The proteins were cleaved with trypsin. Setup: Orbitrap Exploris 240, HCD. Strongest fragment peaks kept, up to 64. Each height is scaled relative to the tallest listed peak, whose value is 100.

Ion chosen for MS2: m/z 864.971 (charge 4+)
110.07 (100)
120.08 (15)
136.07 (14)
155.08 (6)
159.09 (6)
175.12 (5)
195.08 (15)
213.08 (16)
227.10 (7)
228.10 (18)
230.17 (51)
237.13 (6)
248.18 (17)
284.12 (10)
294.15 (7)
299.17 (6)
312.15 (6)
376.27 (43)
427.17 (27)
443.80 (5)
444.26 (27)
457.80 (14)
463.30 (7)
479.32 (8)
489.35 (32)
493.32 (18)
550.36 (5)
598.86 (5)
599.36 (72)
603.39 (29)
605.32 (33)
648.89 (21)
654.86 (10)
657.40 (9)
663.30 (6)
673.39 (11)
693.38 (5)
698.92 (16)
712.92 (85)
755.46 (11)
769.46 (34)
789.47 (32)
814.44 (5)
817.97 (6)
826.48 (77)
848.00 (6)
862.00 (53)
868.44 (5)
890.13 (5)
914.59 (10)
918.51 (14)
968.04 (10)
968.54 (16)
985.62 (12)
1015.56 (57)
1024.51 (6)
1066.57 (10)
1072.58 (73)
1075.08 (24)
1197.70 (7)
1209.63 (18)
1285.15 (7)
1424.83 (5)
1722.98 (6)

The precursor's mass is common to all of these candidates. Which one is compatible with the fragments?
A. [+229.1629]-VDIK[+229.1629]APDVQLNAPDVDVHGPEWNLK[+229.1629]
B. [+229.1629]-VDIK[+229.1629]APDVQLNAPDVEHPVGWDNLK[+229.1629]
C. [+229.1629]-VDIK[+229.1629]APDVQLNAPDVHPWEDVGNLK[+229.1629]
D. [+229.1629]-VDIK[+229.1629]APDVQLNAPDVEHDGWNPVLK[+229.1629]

A, sequence [+229.1629]-VDIK[+229.1629]APDVQLNAPDVDVHGPEWNLK[+229.1629]. Count the b and y ions that match: 23 for A, 17 for B, 17 for C and 16 for D.

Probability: 99%
Marked peaks:
- Imm-H, 110.07
- internal-GP, 155.08
- Imm-W, 159.09
- internal-HG, 195.08
- internal-PD, 213.08
- internal-PE, 227.10
- whole tag, 230.17
- internal-VH, 237.13
- internal-APD, 284.12
- internal-VHG, 294.15
- internal-LNA, 299.17
- internal-PDV, 312.15
- y1, 376.27
- internal-PDVD, 427.17
- b2, 444.26
- b4^2, 457.80
- y2, 489.35
- b5^2, 493.32
- b7^2, 599.36
- y3, 603.39
- y8^2, 605.32
- b8^2, 648.89
- y9^2, 654.86
- internal-DIK[+229.1629]A, 657.40
- internal-PDVDVH, 663.30
- b9^2, 712.92
- b10^2, 769.46
- y4, 789.47
- b11-NH3^2, 817.97
- b11^2, 826.48
- b12^2, 862.00
- b21^3, 890.13
- b4, 914.59
- y5, 918.51
- b14^2, 968.04
- b14^2+i, 968.54
- b5, 985.62
- y6, 1015.56
- b16-NH3^2, 1066.57
- y7, 1072.58
- b16^2, 1075.08
- b7, 1197.70
- y8, 1209.63
- b9, 1424.83
- b12, 1722.98